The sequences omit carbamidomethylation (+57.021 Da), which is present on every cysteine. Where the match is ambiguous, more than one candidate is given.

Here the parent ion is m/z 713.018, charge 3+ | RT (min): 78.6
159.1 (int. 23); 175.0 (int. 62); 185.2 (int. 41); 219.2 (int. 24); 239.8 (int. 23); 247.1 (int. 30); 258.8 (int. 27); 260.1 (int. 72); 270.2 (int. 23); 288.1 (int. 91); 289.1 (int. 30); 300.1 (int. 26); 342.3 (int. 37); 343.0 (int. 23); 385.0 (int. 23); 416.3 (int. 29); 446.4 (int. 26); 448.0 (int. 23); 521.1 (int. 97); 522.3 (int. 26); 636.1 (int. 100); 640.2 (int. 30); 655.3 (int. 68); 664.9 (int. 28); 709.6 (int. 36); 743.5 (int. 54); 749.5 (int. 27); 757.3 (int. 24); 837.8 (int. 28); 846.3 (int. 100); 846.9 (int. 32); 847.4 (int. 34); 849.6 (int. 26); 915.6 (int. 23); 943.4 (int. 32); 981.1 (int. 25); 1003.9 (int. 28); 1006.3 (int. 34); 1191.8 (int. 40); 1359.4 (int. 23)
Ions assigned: 175.0 = y1; 521.1 = y5; 636.1 = y6; 749.5 = y7; 846.3 = y8; 1006.3 = y9; 288.1 = b2; 837.8 = b15^2+; 270.2 = b2-18; 260.1 = a2; 159.1 = imm. W; 522.3 = y5 isotope
Shortlist:
#1 TWVAELVFANCPLN(+0.98)GTSTR (confidence 0.85)
#2 anything else (confidence 0.15)
Chemical formula: C94H145N25O30S
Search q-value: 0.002
From protein: Mediator of RNA polymerase II transcription subunit 14 (MED14, O60244)
Protein positions: 719-737
Taxon: Homo sapiens
Measured neutral mass: 2136.032 Da
Stretches of unproven order: T1-W2, V3-N10, T16-T18

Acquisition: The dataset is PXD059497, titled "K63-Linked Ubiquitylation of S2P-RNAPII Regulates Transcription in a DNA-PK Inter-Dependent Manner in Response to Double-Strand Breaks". Sample organism: Homo sapiens. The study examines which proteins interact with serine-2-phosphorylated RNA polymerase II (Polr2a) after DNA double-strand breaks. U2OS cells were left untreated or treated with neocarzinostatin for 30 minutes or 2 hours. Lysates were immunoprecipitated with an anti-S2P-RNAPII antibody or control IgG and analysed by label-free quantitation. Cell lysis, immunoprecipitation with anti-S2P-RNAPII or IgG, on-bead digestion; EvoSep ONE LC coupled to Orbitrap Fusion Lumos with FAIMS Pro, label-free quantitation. Cleaved with trypsin. How were the spectra acquired? On Orbitrap Fusion Lumos, using HCD. Low-resolution MS/MS; allow 0.5 m/z on fragment masses.